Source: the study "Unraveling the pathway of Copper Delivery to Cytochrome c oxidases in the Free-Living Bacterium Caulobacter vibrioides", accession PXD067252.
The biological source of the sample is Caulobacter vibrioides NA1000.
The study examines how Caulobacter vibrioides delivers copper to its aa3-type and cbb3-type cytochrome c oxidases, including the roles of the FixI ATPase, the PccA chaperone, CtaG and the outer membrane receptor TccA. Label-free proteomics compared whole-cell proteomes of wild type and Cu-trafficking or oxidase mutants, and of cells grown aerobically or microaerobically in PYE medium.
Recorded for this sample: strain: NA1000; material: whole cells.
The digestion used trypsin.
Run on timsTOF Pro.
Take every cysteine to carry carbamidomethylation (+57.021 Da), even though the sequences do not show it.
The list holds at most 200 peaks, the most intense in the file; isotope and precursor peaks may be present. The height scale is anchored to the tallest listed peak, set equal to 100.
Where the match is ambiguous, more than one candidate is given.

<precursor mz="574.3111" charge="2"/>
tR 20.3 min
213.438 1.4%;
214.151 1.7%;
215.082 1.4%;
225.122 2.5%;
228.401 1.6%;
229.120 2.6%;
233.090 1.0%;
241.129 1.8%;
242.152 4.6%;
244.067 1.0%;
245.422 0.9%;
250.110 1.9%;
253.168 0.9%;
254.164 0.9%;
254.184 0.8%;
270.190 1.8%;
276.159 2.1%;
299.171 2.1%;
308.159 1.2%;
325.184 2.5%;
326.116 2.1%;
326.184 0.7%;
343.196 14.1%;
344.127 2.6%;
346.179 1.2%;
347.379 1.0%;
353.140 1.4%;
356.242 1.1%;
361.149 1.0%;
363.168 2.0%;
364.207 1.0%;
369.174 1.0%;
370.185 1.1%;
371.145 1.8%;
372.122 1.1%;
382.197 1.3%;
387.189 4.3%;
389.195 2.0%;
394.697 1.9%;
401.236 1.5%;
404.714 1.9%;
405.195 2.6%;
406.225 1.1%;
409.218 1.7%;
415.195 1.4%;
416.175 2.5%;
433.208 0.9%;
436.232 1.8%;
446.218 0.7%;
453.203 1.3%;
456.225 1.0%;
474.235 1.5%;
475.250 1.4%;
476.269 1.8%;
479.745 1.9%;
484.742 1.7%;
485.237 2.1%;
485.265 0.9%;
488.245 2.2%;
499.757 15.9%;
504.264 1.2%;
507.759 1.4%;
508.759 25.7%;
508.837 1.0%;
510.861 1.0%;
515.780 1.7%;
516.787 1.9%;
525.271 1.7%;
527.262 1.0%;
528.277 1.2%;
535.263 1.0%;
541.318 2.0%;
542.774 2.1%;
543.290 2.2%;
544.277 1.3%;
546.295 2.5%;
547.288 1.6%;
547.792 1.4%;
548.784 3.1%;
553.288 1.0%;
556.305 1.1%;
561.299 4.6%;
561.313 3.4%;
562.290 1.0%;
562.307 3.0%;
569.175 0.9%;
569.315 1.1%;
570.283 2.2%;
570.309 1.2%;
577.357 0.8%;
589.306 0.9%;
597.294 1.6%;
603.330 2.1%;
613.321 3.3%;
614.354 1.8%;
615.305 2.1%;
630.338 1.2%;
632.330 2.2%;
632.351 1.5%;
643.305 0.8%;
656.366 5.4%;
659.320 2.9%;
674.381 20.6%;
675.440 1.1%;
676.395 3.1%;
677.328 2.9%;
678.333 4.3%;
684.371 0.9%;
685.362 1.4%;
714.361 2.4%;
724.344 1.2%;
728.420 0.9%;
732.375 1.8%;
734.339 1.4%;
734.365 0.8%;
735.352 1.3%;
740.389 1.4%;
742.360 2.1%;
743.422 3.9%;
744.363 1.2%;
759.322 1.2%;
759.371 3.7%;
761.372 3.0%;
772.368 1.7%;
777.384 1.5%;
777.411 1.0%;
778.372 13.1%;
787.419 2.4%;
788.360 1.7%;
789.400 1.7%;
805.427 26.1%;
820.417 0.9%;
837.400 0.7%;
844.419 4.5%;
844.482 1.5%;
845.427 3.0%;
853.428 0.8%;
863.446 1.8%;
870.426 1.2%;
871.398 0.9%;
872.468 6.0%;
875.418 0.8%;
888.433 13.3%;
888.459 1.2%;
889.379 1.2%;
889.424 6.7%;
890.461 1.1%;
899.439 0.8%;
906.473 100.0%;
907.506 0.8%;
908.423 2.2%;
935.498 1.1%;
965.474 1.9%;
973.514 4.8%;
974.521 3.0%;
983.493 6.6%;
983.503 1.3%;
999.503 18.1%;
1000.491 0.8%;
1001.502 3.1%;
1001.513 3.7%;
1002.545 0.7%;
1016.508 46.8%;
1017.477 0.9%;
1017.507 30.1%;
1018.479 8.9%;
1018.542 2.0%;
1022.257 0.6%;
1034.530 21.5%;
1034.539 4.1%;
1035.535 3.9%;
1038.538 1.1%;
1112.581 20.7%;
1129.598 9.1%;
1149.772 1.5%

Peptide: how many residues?
9 amino acid residues.

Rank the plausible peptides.
LQTMLREEK
ID confidence: 99%

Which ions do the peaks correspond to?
{"906.473": "y7", "1016.508": "y8-H2O", "1017.507": "y8-H2O 13C", "805.427": "y6", "508.759": "y8-H2O^2", "1034.530": "y8", "674.381": "y5", "343.196": "b3", "983.493": "b8-H2O", "872.468": "b7", "656.366": "y5-H2O", "973.514": "a8", "242.152": "b2", "561.299": "y4", "387.189": "y3-H2O", "743.422": "b6", "1035.535": "y8 13C", "1001.513": "b8", "562.307": "y4 13C", "974.521": "a8 13C", "405.195": "y3", "225.122": "b2-NH3", "325.184": "b3-H2O", "787.419": "y6-H2O", "543.290": "y4-H2O", "276.159": "y2", "394.697": "y6-NH3^2", "270.190": "LR internal", "214.151": "a2", "401.236": "MLR internal", "474.235": "b4", "415.195": "REE internal", "544.277": "y4-NH3", "346.179": "TML internal", "528.277": "LREE internal", "888.459": "y7-H2O", "569.315": "b5-H2O", "456.225": "b4-H2O", "326.184": "b3-H2O 13C"}